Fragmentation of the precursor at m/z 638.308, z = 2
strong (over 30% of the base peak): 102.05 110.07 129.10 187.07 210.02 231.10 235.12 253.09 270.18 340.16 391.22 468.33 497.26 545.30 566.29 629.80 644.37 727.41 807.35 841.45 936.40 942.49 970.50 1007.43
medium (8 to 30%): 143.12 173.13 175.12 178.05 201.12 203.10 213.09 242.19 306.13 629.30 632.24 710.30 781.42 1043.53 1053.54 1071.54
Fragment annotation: y3 306.13, b4 468.33, b7 727.41, b9 841.45, b10 970.50, b11 1071.54, y2-H2O 187.07, prec-H2O++ 629.30, prec-NH3++ 629.80, imm E 102.05
Rank 1: LRVVGSDGGETEG [probable]
Mods: none; Elemental formula: C51H86N16O22; Calculated mass: 1274.6103 Da; Intensity explained: 31%; Bonds covered: 5 of 12; From protein: Cobyrinic acid a,c-diamide synthase (RAM_30815, A0A9R0UBE5); Protein positions: 127-139; Residues the ladder does not order: L1-V4, G5-D7, E12-G13

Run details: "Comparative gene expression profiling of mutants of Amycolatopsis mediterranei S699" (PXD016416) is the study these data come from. The analysed material came from Amycolatopsis mediterranei S699. Proteome profiling compares wild type Amycolatopsis mediterranei S699 with the mutant DCO#34, which produces 24-desmethylrifamycin B, at 42 h and 96 h of growth to study how rifamycin and its analog are made. A strain that does not produce the analog serves as negative control. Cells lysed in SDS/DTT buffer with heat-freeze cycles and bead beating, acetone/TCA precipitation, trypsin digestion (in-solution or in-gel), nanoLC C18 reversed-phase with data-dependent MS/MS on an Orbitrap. Experimental condition: material: cells. The proteins had been digested by trypsin. Analysis was carried out on Q Exactive.